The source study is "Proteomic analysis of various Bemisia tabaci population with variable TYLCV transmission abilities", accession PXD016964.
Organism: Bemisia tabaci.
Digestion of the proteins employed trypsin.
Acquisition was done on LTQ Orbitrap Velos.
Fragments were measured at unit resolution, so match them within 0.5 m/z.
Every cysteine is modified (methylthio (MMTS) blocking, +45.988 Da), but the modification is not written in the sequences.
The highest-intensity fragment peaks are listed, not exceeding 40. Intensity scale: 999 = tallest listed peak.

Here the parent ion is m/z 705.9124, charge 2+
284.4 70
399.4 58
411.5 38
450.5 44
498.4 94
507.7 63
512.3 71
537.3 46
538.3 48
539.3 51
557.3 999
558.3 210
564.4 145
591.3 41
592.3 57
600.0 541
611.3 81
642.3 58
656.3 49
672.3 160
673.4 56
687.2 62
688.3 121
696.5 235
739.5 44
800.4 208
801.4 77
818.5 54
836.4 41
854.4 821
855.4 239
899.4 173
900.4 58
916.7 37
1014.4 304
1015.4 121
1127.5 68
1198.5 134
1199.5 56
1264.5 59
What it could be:
#1 VIAIDVKDPLAEK: 0.99
Calculated mass: 1409.8130 Da | Precursor error: -1.9 ppm | Explained intensity: 82% | Cleavages seen: 9 of 12 | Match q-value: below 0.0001 | From protein: Inorganic pyrophosphatase (BEMITA_LOCUS9776, A0A9P0CAM6) | Protein positions: 111-123 | Organism: Bemisia tabaci
Identified fragments: 557.3 is y5, 854.4 is b8, 600.0 is y11^2, 1014.4 is y9, 855.4 is b8 M+1, 558.3 is y5 M+1, 800.4 is y7, 899.4 is y8, 672.3 is y6, 564.4 is y10^2, 1198.5 is y11, 1015.4 is y9 M+1, 611.3 is b6, 801.4 is y7 M+1, 512.3 is b5, 1127.5 is y10, 507.7 is y9^2, 1264.5 is b12, 900.4 is y8 M+1, 1199.5 is y11 M+1, 673.4 is y6 M+1, 539.3 is y5-H2O, 656.3 is y12^2, 739.5 is b7, 836.4 is b8-H2O